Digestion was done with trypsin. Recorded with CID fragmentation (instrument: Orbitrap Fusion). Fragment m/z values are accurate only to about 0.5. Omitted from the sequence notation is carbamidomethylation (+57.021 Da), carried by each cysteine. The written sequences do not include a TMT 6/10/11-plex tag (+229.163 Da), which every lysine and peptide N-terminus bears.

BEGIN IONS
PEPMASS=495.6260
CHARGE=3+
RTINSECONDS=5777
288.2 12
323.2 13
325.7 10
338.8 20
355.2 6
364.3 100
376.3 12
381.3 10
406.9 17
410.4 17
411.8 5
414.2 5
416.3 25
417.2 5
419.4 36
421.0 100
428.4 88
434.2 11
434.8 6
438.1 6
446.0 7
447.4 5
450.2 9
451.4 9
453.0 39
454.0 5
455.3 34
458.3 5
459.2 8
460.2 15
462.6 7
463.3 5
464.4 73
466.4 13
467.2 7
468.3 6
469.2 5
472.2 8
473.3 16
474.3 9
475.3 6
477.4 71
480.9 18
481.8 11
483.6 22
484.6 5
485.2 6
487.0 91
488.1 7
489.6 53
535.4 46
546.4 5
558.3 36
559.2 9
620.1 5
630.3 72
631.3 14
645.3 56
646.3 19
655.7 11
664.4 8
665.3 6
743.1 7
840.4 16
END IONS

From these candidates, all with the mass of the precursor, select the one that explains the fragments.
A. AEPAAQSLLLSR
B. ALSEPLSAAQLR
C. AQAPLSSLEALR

Candidate B. Matches among the b and y ions: 1 for A, 10 for B and 2 for C.

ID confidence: 99%
Labelled peaks:
288.2,y2
416.3,y3
558.3,y5
645.3,y6
323.2,y6²⁺
428.4,y8²⁺
414.2,b2
630.3,b4
840.4,b6
421.0,b6²⁺
464.4,b7²⁺
535.4,b9²⁺
655.7,b11²⁺
455.3,b7-H2O²⁺
473.3,a3
489.6,p-H2O³⁺
417.2,y3 13C
559.2,y5 13C
631.3,b4 13C
646.3,y6 13C